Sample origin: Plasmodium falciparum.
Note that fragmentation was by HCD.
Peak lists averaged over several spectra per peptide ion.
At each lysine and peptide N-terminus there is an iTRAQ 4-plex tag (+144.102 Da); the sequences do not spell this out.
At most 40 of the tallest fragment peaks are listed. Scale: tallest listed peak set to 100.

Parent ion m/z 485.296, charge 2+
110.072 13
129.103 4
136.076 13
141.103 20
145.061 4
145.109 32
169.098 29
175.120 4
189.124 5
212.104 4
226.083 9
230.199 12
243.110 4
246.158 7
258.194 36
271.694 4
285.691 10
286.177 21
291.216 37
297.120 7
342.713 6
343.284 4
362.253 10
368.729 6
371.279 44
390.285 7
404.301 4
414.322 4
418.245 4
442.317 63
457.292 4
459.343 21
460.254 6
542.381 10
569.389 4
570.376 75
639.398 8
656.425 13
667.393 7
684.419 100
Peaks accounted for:
y(2) +AV: 189.124
y(3) +P: 286.177
b(1) +I: 258.194
b(2) +I: 371.279
b(3) +A: 442.317
b(4) +Q: 570.376
b(5) +N: 684.419
b(5)-NH3: 667.393
a(1): 230.199
a(2): 343.284
a(3): 414.322
a(4): 542.381
a(5): 656.425
int PA-CO: 141.103
int PA: 169.098
int NP: 212.104
int QN: 243.110
tag ion: 145.109
Ranking:
1. IIAQNPAV: 0.99
Mods: only the fixed ones
Formula: C41[13C]3H76N11[15N]O12
Calculated mass: 968.5777 Da
Intensity explained: 72%
Residues whose order the peaks leave open: A7-V8